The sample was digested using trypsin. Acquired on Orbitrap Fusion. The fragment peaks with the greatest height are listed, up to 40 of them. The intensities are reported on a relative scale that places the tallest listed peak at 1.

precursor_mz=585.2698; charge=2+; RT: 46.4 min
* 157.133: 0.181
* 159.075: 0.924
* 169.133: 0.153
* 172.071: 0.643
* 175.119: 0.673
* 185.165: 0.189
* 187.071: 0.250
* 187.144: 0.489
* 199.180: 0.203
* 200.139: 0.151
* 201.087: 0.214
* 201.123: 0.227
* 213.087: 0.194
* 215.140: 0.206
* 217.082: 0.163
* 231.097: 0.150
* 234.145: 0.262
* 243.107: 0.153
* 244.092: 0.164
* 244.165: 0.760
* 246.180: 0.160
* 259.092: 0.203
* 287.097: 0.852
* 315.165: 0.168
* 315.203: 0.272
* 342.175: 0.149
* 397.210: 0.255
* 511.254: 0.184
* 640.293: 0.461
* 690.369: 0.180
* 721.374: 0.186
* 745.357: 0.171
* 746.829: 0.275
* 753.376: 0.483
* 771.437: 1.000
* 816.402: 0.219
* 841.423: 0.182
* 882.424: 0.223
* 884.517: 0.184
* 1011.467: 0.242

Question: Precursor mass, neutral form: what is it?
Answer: Mass (neutral) 1168.525 Da, computed as (m/z − 1.00728) × 2.

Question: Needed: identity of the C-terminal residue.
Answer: Lysine, written K.

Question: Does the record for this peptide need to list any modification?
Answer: No reportable modification.

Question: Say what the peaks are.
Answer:
m/z 234.145: y2+ +SK
m/z 397.210: y3+ +Y
m/z 511.254: y4+ +N
m/z 640.293: y5+ +E
m/z 753.376: y6+ +L
m/z 882.424: y7+ +E
m/z 1011.467: y8+ +E
m/z 159.075: b2+ +SA

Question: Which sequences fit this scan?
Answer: SAEELENYSK
How sure: confident

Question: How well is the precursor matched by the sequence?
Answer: The m/z calculates to 585.2697, so the error is +0.2 ppm.